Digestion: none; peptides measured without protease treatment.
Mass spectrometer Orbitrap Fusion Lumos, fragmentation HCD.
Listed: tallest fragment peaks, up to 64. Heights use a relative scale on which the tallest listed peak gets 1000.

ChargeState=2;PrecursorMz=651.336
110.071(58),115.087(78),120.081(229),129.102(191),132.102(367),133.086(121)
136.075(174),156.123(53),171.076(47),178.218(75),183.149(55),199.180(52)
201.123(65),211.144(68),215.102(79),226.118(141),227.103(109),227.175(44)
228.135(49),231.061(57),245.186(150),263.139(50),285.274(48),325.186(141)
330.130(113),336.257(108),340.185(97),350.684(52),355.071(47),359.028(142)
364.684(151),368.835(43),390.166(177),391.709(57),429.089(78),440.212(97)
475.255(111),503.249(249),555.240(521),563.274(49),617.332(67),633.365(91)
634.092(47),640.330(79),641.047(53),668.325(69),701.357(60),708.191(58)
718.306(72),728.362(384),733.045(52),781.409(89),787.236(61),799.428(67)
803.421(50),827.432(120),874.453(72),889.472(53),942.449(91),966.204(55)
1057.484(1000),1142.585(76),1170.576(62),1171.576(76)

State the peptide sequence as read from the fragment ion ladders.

In neutral form, the 2+ precursor at m/z 651.336 has a mass of 1300.657 Da.

The y series goes from the C-terminus, and its starting value is water plus a proton (19.018):
y1 132.102: +113.084 = L/I
y2 245.186: +113.084 = L/I
y 799.428: +554.242 = a gap that this step does not resolve
Going from the last y ion to the whole peptide (MH+): 502.24 = a gap that this step does not resolve

The b-ion series, read from the N-terminus, with a start of 1.007 (one proton):
b2 211.144: +210.137 = a gap that fits L/I + P (order open)
b3 340.185: +129.041 = E
b4 503.249: +163.064 = Y
b6 728.362: +225.113 = a gap that fits P + Q (order open)
b7 827.432: +99.070 = V
b8 942.449: +115.017 = D
b9 1057.484: +115.035 = D
b10 1170.576: +113.092 = L/I
Final b -> MH+ less water: 113.08 = L/I

The steps fix (210.137 Da)EY(225.113 Da)VDDLL, where a mass stands for residues that they leave open. Read L as L or I.

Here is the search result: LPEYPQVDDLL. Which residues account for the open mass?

- LP: calculated 210.137, observed 210.137
- PQ: calculated 225.111, observed 225.113
Whole peptide: calculated 1300.655 Da, measured 1300.657.

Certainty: 98%
Marked peaks: y1 132.102, y2 245.186, y7 799.428, b2 211.144, b3 340.185, b4 503.249, b6 728.362, b7 827.432, b8 942.449, b9 1057.484, b10 1170.576, y2-18 227.175, y7-18 781.409, a2 183.149, a4 475.255, int PQV 325.186, int VDD 330.130, int PEY 390.166, int PQVD 440.212, int PQVDD 555.240, int PQVDDL 668.325, immonium Y 136.075, b10 13C 1171.576